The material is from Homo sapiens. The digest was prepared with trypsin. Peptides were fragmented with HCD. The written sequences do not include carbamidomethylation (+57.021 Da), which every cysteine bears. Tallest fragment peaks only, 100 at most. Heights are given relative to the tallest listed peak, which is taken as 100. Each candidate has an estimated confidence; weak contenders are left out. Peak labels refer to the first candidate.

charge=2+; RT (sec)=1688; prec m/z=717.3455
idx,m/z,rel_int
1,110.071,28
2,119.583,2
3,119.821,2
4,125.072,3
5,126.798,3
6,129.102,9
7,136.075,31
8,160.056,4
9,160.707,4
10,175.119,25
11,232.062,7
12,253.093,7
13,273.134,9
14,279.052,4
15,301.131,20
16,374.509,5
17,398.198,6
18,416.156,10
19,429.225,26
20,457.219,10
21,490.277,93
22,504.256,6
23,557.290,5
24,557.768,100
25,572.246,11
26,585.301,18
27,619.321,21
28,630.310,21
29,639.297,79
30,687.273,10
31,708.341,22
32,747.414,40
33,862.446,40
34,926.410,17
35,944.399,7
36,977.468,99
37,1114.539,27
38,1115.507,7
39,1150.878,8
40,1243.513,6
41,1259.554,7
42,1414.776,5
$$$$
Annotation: y1+ +R = 175.119 | y4+ +PAF = 490.277 | y5+ +Q(+0.98) = 619.321 | y6+ +K = 747.414 | y7+ +D = 862.446 | y8+ +D = 977.468 | y9++ +H = 557.768 | y10++ +Y = 639.297 | b4+ = 457.219 | b5+ +D = 572.246 | b6+ +D = 687.273 | a2+ = 129.102 | a4+ = 429.225 | precursor-H2O++ = 708.341 | int. HD = 253.093 | int. YH-CO = 273.134 | int. YH = 301.131 | int. YHD = 416.156 | Imm-H = 110.071 | Imm-Y = 136.075
Peptide matches:
1) GVYHDDKQ(+0.98)PAFR, 99%
Theoretical neutral mass: 1432.6735 Da; Error: +2.0 ppm; Bonds covered: 8 of 11; From protein: Glucoside xylosyltransferase 1 (GXYLT1, Q4G148); Position in protein: 368-379; Protein's organism: Homo sapiens; Residues whose order the peaks leave open: G1-V2, P9-F11